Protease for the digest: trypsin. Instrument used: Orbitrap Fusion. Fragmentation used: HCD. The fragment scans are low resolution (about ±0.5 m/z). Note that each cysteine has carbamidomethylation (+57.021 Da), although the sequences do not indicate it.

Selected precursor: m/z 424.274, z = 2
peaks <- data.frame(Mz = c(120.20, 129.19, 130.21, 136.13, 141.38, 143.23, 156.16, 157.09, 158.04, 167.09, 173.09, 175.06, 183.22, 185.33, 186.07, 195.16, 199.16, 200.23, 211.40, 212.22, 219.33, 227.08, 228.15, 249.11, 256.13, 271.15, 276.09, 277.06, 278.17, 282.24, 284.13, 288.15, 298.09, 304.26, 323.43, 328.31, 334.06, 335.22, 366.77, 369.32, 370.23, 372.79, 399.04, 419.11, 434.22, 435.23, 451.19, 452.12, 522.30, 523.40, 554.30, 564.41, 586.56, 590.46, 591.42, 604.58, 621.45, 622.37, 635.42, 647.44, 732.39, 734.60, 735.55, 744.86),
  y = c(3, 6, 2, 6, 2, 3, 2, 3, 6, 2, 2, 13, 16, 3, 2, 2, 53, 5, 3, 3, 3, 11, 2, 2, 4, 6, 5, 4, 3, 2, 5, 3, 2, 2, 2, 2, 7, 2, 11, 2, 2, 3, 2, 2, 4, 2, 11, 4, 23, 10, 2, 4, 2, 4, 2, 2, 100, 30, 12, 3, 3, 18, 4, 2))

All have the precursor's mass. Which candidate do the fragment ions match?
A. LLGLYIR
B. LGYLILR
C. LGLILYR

It is A, LLGLYIR.

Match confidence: secure, 99%
Assignments:
mz,ion
157.09,y(1)-H2O+
158.04,y(1)-NH3+
175.06,y(1)+
199.16,a(2)+
227.08,b(2)+
256.13,a(3)+
271.15,y(2)-NH3+
284.13,b(3)+
288.15,y(2)+
434.22,y(3)-NH3+
451.19,y(3)+
452.12,y(3)+ iso1
621.45,y(5)+
622.37,y(5)+ iso1
734.60,y(6)+
735.55,y(6)+ iso1